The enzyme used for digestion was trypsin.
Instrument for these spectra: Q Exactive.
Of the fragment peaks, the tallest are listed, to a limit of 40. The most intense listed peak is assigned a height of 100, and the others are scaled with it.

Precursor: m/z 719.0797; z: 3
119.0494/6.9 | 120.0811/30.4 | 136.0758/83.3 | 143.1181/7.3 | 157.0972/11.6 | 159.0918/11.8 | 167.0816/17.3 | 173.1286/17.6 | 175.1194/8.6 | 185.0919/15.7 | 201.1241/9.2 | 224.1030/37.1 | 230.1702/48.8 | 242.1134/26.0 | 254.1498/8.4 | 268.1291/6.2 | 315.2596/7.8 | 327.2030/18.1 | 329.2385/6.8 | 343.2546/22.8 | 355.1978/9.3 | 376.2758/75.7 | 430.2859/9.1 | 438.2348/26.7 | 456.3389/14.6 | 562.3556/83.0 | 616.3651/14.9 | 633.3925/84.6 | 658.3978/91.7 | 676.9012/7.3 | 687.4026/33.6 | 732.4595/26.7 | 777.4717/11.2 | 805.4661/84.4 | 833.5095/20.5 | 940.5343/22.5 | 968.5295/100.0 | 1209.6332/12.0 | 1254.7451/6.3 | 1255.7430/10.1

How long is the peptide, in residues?
15 residues.

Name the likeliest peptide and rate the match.
(+229.16)-LISDFYPSGLTVAWK(+229.16)
ID confidence: 0.99

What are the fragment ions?
m/z 968.5295: b6
m/z 658.3978: b4
m/z 633.3925: y3
m/z 805.4661: b5
m/z 136.0758: imm. Y
m/z 562.3556: y2
m/z 376.2758: y1
m/z 230.1702: tag ion
m/z 224.1030: PSG-H2O internal
m/z 120.0811: imm. F
m/z 732.4595: y4
m/z 242.1134: PSG internal
m/z 343.2546: b1
m/z 940.5343: a6
m/z 833.5095: y5
m/z 173.1286: IS-CO internal
m/z 167.0816: PS-H2O internal
m/z 185.0919: PS internal
m/z 616.3651: y3-NH3
m/z 456.3389: b2
m/z 1209.6332: b9
m/z 159.0918: imm. W
m/z 157.0972: PS-CO internal
m/z 777.4717: a5
m/z 355.1978: PSGL internal
m/z 201.1241: IS internal
m/z 315.2596: a1

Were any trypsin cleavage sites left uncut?
No, none.

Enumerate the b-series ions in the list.
b1, b2, b4, b5, b6 and b9.

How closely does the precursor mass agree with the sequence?
With a calculated m/z of 719.0783, the error comes to +1.9 ppm.

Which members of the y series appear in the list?
y1, y2, y3, y4 and y5.